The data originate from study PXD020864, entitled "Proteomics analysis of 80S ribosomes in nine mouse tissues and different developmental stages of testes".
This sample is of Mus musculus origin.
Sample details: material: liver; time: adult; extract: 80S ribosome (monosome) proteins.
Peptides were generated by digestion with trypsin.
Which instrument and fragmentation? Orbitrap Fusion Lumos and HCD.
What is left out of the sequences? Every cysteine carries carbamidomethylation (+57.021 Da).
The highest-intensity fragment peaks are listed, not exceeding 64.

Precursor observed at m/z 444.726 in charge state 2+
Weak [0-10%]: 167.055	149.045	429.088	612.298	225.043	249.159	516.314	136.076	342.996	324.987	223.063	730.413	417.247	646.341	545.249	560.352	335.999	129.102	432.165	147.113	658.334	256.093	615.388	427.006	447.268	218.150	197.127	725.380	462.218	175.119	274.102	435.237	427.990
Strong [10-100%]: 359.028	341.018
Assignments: y1-18 129.102; Imm-Y 136.076; y1 147.113; a2 249.159; y6 612.298; y7 725.380
Possible identities: {"YISGSSFK": "high"}
Mods: none | Molecular formula: C41H61N9O13 | Calculated mass: 887.4389 Da | Matched intensity: 9% | Backbone bonds with an ion: 3 of 7 | Organism: Mus musculus
Probable second peptide in the scan: GTDVVLER (2+, m/z 444.74): y1 175.119; b3 274.102; y3 417.247; y4 516.314; y6 730.413